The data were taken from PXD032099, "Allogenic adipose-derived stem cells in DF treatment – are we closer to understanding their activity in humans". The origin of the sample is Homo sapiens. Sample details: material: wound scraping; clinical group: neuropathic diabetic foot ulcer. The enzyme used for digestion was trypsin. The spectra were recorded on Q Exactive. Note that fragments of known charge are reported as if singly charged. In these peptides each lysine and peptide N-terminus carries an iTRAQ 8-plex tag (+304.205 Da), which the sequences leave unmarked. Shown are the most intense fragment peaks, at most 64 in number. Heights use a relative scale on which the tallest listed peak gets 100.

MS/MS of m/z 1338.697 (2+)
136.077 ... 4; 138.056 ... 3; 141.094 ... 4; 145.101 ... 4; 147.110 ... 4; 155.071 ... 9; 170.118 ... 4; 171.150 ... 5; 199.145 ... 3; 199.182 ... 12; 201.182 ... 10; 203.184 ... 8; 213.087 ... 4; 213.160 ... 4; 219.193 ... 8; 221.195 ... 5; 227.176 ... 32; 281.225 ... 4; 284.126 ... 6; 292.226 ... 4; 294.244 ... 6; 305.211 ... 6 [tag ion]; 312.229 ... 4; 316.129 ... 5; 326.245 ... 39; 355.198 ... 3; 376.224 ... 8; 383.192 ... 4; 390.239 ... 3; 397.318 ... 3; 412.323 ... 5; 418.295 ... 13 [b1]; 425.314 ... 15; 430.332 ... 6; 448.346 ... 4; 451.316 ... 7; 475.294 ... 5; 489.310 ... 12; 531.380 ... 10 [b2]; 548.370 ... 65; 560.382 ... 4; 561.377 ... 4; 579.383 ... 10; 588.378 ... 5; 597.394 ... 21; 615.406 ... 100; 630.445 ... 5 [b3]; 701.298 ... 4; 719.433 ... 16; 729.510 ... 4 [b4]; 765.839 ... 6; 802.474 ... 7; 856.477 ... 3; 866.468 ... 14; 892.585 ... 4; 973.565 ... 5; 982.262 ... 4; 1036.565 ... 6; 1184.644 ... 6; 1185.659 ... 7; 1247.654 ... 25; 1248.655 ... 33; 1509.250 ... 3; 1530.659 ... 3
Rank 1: LLVVPENENRMEDRLAETSR isolated at M+1 - very weak / LLVVPENEN(deam)RMEDRLAETSR - very weak / LLVVPEN(deam)ENRMEDRLAETSR - very weak
The 1 Da shift has two readings: isotope or deamidation.
Neutral mass: 2675.379 Da (M+1 peak)